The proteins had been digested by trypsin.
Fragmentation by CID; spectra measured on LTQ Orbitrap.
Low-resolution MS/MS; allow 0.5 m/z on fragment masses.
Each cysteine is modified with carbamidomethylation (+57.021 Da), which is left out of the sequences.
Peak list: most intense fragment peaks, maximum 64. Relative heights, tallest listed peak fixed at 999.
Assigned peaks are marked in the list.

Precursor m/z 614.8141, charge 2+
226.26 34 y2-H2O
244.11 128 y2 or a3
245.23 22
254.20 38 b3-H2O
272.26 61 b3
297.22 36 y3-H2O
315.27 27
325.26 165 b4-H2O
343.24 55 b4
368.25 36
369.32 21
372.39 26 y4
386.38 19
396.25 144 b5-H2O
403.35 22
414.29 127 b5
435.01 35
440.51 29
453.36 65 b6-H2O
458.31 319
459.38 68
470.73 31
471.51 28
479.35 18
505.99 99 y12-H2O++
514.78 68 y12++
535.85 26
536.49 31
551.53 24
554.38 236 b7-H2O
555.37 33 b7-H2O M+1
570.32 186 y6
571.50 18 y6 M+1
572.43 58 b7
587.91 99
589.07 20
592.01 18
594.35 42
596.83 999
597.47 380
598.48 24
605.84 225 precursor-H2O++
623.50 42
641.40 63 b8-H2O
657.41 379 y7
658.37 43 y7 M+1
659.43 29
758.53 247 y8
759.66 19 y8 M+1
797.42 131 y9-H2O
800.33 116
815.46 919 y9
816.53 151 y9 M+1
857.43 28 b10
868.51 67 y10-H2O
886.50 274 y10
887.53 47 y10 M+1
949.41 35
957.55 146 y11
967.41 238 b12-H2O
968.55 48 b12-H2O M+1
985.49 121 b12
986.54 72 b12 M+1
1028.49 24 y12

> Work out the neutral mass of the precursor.
Applying (m/z − 1.00728) × 2 yields 1227.614 Da.

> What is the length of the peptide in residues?
It contains 14 residues.

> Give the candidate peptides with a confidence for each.
1. EAAAAGTSPTGAPK 99%

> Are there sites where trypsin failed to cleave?
No missed sites.